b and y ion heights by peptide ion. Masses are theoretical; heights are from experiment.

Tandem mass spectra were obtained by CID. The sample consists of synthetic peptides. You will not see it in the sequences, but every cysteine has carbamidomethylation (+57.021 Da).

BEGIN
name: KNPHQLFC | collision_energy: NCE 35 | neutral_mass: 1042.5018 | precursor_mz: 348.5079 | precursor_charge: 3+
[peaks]
122.076,1% = b2(2+);
179.048,100% = y1;
239.132,1% = b4(2+);
243.145,2% = b2;
303.161,10% = b5(2+);
326.117,17% = y2;
340.198,2% = b3;
352.663,1% = y5(2+);
359.703,59% = b6(2+);
401.189,1% = y6(2+);
439.201,1% = y3;
458.211,2% = y7(2+);
477.257,14% = b4;
567.260,1% = y4;
605.315,1% = b5;
704.318,1% = y5;
718.399,1% = b6
END

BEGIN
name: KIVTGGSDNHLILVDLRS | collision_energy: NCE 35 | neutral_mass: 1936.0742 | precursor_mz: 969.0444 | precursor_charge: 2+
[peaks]
341.255,5% = b3;
375.235,100% = y3;
436.727,1% = b9(2+);
442.302,3% = b4;
490.262,33% = y4;
499.324,7% = b5;
505.257,1% = b10(2+);
533.324,1% = y9(2+);
556.345,4% = b6;
589.330,25% = y5;
590.346,5% = y10(2+);
618.341,1% = b12(2+);
643.377,5% = b7;
674.883,5% = b13(2+);
691.375,2% = y12(2+);
702.414,82% = y6;
724.417,3% = b14(2+);
748.397,8% = y14(2+);
758.404,37% = b8;
798.921,25% = y15(2+);
815.499,37% = y7;
838.473,3% = b16(2+);
848.455,55% = y16(2+);
872.447,10% = b9;
904.997,25% = y17(2+);
916.523,71% = b17(2+);
928.583,28% = y8;
1009.506,15% = b10;
1065.641,15% = y9;
1122.590,26% = b11;
1179.684,54% = y10;
1235.674,57% = b12;
1294.711,10% = y11;
1348.758,21% = b13;
1381.743,10% = y12;
1438.765,14% = y13;
1447.827,38% = b14;
1495.786,26% = y14;
1562.854,95% = b15;
1596.834,21% = y15;
1675.938,4% = b16;
1695.902,9% = y16;
1808.986,1% = y17
END

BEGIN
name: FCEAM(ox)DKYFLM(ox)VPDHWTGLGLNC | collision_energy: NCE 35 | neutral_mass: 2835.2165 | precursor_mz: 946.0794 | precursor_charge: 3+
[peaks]
293.091,47% = y2;
308.106,8% = b2;
406.175,9% = y3;
437.149,6% = b3;
463.197,58% = y4;
508.186,16% = b4;
529.248,9% = y9(2+);
531.207,12% = b8(2+);
576.281,10% = y5;
604.741,14% = b9(2+);
633.302,79% = y6;
635.288,29% = y11(2+);
655.221,18% = b5;
661.283,15% = b10(2+);
684.822,20% = y12(2+);
734.350,34% = y7;
734.801,34% = b11(2+);
758.340,36% = y13(2+);
770.248,46% = b6;
784.335,100% = b12(2+);
814.882,71% = y14(2+);
832.862,36% = b13(2+);
888.416,27% = y15(2+);
890.375,52% = b14(2+);
920.429,37% = y8;
958.904,12% = b15(2+);
969.948,8% = y16(2+);
1033.995,10% = y17(2+);
1051.944,39% = b16(2+);
1057.488,15% = y9;
1061.407,19% = b8;
1091.508,22% = y18(2+);
1130.979,55% = b18(2+);
1165.026,12% = y19(2+);
1172.515,8% = y10;
1200.545,27% = y20(2+);
1208.475,24% = b9;
1265.066,22% = y21(2+);
1269.568,90% = y11;
1345.081,8% = y22(2+);
1368.636,18% = y12;
1468.595,9% = b11;
1567.663,19% = b12;
1628.756,8% = y14;
1664.716,2% = b13;
1779.743,2% = b14
END

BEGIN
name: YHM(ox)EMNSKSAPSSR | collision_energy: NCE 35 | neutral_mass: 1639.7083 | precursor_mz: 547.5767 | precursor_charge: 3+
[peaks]
175.095,1% = y3(2+);
175.119,1% = y1;
223.622,3% = y4(2+);
224.586,1% = b3(2+);
259.140,1% = y5(2+);
262.151,1% = y2;
289.107,1% = b4(2+);
301.130,38% = b2;
302.656,1% = y6(2+);
349.183,1% = y3;
366.704,2% = y7(2+);
410.220,3% = y8(2+);
446.236,27% = y4;
448.165,5% = b3;
455.165,2% = b7(2+);
467.241,3% = y9(2+);
517.273,13% = y5;
519.213,4% = b8(2+);
532.761,12% = y10(2+);
562.729,4% = b9(2+);
577.208,3% = b4;
597.283,12% = y11(2+);
598.247,10% = b10(2+);
604.305,43% = y6;
646.774,1% = b11(2+);
670.800,100% = y12(2+);
690.290,1% = b12(2+);
708.248,4% = b5;
732.400,2% = y7;
733.806,1% = b13(2+);
739.330,3% = y13(2+);
819.432,1% = y8;
822.291,6% = b6;
909.323,7% = b7;
933.475,1% = y9;
1037.418,1% = b8;
1064.515,1% = y10;
1124.450,1% = b9;
1195.487,1% = b10
END

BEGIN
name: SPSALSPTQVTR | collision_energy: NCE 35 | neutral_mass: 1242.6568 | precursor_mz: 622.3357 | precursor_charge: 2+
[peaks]
175.119,1% = y1;
185.092,1% = b2;
272.124,3% = b3;
276.167,3% = y2;
343.161,11% = b4;
351.201,3% = y6(2+);
375.235,4% = y3;
394.717,5% = y7(2+);
451.259,3% = y8(2+);
456.245,31% = b5;
486.777,2% = y9(2+);
503.294,3% = y4;
530.293,6% = y10(2+);
543.277,16% = b6;
578.820,10% = y11(2+);
604.341,27% = y5;
640.330,1% = b7;
701.394,70% = y6;
741.378,2% = b8;
788.426,100% = y7;
869.436,2% = b9;
901.510,35% = y8;
968.505,3% = b10;
972.547,8% = y9;
1059.579,8% = y10;
1069.552,4% = b11;
1156.632,1% = y11
END

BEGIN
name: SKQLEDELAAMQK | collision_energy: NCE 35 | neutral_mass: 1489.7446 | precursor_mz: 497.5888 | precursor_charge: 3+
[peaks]
147.113,3% = y1;
216.134,24% = b2;
229.142,1% = b4(2+);
239.128,4% = y4(2+);
274.647,13% = y5(2+);
275.171,5% = y2;
293.663,6% = b5(2+);
331.189,16% = y6(2+);
344.193,2% = b3;
351.177,11% = b6(2+);
395.710,4% = y7(2+);
406.212,34% = y3;
415.698,31% = b7(2+);
453.223,13% = y8(2+);
457.277,10% = b4;
472.240,83% = b8(2+);
477.249,86% = y4;
507.759,17% = b9(2+);
517.745,6% = y9(2+);
543.277,31% = b10(2+);
548.286,100% = y5;
574.287,2% = y10(2+);
586.320,13% = b5;
608.798,13% = b11(2+);
638.316,8% = y11(2+);
661.370,24% = y6;
672.827,19% = b12(2+);
701.346,7% = b6;
702.364,5% = y12(2+);
790.413,2% = y7;
830.389,20% = b7;
905.440,3% = y8;
943.473,9% = b8;
1014.510,2% = b9;
1034.482,1% = y9;
1085.547,1% = b10;
1216.588,1% = b11
END

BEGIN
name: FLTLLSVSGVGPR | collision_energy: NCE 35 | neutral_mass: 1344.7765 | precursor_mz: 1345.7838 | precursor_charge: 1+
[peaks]
428.262,14% = y4;
475.292,7% = b4;
485.283,84% = y5;
572.315,63% = y6;
588.376,36% = b5;
671.383,96% = y7;
675.408,8% = b6;
758.416,69% = y8;
774.476,14% = b7;
861.508,10% = b8;
871.500,56% = y9;
918.529,17% = b9;
984.584,100% = y10;
1017.598,33% = b10;
1074.619,28% = b11;
1085.631,72% = y11;
1171.672,24% = b12;
1198.715,24% = y12
END

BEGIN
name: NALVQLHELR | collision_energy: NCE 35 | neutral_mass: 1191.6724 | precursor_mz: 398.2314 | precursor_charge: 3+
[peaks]
175.119,9% = y1;
186.087,13% = b2;
209.126,2% = y3(2+);
277.656,4% = y4(2+);
288.203,5% = y2;
299.171,22% = b3;
334.198,21% = y5(2+);
388.724,54% = b7(2+);
398.227,1% = y6(2+);
398.240,1% = b4;
417.246,5% = y3;
447.761,68% = y7(2+);
453.246,5% = b8(2+);
504.303,100% = y8(2+);
509.788,8% = b9(2+);
526.298,5% = b5;
539.822,44% = y9(2+);
554.305,7% = y4;
639.382,4% = b6;
667.389,5% = y5;
776.441,1% = b7;
894.516,1% = y7
END

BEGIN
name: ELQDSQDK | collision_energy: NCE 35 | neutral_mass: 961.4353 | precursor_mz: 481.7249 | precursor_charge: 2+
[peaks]
147.113,9% = y1;
239.119,1% = y4(2+);
243.134,13% = b2;
262.140,31% = y2;
296.632,3% = y5(2+);
360.662,34% = y6(2+);
371.193,3% = b3;
390.198,20% = y3;
417.204,33% = y7(2+);
477.230,7% = y4;
486.219,2% = b4;
573.251,3% = b5;
592.257,100% = y5;
701.310,10% = b6;
720.316,24% = y6;
816.337,10% = b7;
833.400,8% = y7
END

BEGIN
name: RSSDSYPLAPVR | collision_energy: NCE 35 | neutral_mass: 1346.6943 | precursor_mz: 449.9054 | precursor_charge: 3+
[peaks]
166.090,1% = b3(2+);
175.119,1% = y1;
186.124,1% = y3(2+);
221.642,1% = y4(2+);
244.140,1% = b2;
267.119,1% = b5(2+);
274.187,1% = y2;
278.184,1% = y5(2+);
326.711,100% = y6(2+);
331.172,1% = b3;
348.651,5% = b6(2+);
371.240,11% = y3;
397.177,19% = b7(2+);
408.242,2% = y7(2+);
442.277,13% = y4;
446.199,1% = b4;
453.719,1% = b8(2+);
489.238,19% = b9(2+);
509.272,1% = y9(2+);
533.231,8% = b5;
537.764,1% = b10(2+);
552.788,1% = y10(2+);
555.361,8% = y5;
587.299,1% = b11(2+);
596.304,1% = y11(2+);
652.414,17% = y6;
696.295,44% = b6;
793.348,1% = b7;
815.477,1% = y7;
902.509,1% = y8;
906.432,1% = b8;
977.469,1% = b9;
1074.521,1% = b10
END

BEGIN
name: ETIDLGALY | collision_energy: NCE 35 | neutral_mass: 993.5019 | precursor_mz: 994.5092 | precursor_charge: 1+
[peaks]
295.165,1% = y2;
344.182,1% = b3;
366.202,1% = y3;
423.224,2% = y4;
459.209,2% = b4;
536.308,6% = y5;
572.293,5% = b5;
629.314,3% = b6;
651.335,5% = y6;
700.351,46% = b7;
764.419,2% = y7;
813.435,100% = b8;
865.467,1% = y8
END

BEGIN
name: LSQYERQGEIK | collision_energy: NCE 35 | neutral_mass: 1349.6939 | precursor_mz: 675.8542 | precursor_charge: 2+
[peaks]
201.123,1% = b2;
260.197,24% = y2;
287.663,1% = y5(2+);
329.182,2% = b3;
365.714,1% = y6(2+);
389.198,3% = b6(2+);
389.239,3% = y3;
430.235,1% = y7(2+);
446.261,7% = y4;
492.245,3% = b4;
511.767,6% = y8(2+);
546.259,14% = b9(2+);
574.320,5% = y5;
575.796,23% = y9(2+);
602.801,8% = b10(2+);
619.312,41% = y10(2+);
730.421,27% = y6;
777.389,11% = b6;
859.463,12% = y7;
905.448,10% = b7;
962.469,8% = b8;
1022.527,17% = y8;
1091.512,100% = b9;
1150.585,3% = y9;
1204.596,46% = b10;
1237.617,1% = y10
END